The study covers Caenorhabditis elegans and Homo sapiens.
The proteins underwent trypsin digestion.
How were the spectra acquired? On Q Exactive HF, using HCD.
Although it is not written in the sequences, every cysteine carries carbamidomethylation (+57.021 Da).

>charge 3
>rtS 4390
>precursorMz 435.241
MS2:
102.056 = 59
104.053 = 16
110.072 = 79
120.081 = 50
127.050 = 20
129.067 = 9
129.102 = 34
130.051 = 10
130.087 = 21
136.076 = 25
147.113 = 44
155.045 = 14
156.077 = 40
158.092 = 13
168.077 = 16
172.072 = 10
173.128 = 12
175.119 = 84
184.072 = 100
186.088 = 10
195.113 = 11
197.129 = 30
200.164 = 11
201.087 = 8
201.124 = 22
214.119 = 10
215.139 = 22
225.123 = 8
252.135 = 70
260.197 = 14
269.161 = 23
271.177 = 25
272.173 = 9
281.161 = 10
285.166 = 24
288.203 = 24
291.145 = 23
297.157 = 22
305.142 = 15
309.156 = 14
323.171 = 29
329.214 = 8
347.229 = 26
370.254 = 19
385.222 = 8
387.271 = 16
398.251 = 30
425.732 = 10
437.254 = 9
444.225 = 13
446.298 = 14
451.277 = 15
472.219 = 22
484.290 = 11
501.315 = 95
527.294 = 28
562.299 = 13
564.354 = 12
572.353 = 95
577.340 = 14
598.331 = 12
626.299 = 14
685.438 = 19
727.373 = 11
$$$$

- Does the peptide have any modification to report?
  No, none.

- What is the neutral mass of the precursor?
  Computed: 1302.701 Da. Method: (m/z − 1.00728) × 3.

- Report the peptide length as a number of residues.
  Number of residues: 11.

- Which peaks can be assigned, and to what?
  y1 = 147.113; y2 = 260.197; y3 = 347.229; y4 = 446.298; y5 = 577.340; b2 = 285.166; b3 = 398.251; b4 = 527.294; b5 = 598.331; b6 = 727.373; y1-H2O = 129.102; y1-NH3 = 130.087; y3-H2O = 329.214; y4-NH3²⁺ = 215.139; a3 = 370.254; immonium E = 102.056; immonium M = 104.053

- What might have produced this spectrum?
  RQLEAEMVSLK, 0.99

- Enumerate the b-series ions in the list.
  b2, b3, b4, b5 and b6.

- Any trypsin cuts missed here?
  1 altogether: after R1.

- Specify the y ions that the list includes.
  y1, y2, y3, y4 and y5.